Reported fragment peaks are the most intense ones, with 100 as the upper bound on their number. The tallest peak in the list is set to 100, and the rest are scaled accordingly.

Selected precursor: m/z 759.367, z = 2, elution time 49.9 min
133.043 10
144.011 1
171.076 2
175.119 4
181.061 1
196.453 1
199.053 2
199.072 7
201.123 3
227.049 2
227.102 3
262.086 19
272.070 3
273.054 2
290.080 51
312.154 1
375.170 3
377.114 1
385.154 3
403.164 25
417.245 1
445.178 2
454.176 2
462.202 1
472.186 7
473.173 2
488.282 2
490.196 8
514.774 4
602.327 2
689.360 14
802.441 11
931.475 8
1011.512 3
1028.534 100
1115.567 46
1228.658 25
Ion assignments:
  133.043 a1
  175.119 y1
  201.123 internal LS
  227.102 internal PE
  262.086 a2
  272.070 b2-H2O
  290.080 b2
  375.170 a3
  385.154 b3-H2O
  403.164 b3
  417.245 y3
  462.202 a4
  472.186 b4-H2O
  488.282 y4
  490.196 b4
  514.774 y9++
  602.327 y5
  689.360 y6
  802.441 y7
  931.475 y8
  1011.512 y9-NH3
  1028.534 y9
  1115.567 y10
  1228.658 y11
Match: C(+57.02)ELSPEISNALER - confident
PTMs: carbamidomethylation on C1; Elemental formula: C62H104N18O24S; Backbone bonds with an ion: 10 of 12; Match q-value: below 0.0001; From protein: Uncharacterized protein (SMACR_12719, A0A8S8ZET2); Location: 14-26; Measured neutral mass: 1516.719 Da

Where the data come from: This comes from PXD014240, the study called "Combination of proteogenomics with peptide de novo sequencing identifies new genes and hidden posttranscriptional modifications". Biological source: Sordaria macrospora. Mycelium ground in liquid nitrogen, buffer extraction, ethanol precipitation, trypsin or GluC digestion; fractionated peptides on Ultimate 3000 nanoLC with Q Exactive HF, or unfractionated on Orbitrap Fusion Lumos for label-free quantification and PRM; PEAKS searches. Sample conditions: strain: R19027 (wild type); genotype: wild type; genome: PRJNA391581; material: mycelium; time: 7 days; medium: BMM liquid medium; method: trypsin digestion, pH 8. The enzyme used for digestion was trypsin.